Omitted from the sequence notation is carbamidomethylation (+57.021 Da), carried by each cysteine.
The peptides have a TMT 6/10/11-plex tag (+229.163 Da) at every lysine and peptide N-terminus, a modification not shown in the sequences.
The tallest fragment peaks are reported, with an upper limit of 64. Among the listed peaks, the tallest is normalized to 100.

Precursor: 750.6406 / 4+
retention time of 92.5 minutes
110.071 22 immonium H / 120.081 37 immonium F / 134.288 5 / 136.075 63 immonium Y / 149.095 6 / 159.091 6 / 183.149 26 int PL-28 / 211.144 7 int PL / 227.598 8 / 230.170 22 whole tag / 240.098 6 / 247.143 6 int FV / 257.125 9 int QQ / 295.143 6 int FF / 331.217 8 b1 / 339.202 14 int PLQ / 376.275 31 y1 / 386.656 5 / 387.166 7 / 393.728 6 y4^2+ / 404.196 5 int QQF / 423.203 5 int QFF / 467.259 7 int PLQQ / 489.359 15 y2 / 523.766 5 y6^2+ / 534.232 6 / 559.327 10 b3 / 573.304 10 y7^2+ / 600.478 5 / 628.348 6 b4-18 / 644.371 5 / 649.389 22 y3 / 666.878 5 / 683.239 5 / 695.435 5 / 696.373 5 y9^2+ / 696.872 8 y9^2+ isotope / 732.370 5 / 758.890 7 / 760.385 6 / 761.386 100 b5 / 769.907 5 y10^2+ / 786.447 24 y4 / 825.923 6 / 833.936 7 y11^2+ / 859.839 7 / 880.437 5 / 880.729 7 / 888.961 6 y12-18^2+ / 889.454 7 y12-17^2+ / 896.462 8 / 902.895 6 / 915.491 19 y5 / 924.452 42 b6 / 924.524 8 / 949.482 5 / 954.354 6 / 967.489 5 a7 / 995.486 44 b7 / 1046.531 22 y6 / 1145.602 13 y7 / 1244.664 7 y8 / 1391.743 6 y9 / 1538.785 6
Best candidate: TLDSDYAPLQQFFVVMEHCLK
Estimated confidence: 99%
PTMs: only the fixed ones
Monoisotopic mass: 2998.5338 Da
Mass error: -0.2 ppm
Bonds covered: 16 of 20
Neutral mass: 2998.533 Da

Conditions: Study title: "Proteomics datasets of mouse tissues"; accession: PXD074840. Sample organism: Mus musculus. The sample: strain: C57BL/6N; sex: male and female mixed in TMT set. The digesting enzyme was trypsin. MS/MS on Orbitrap Exploris 240, fragmentation by HCD.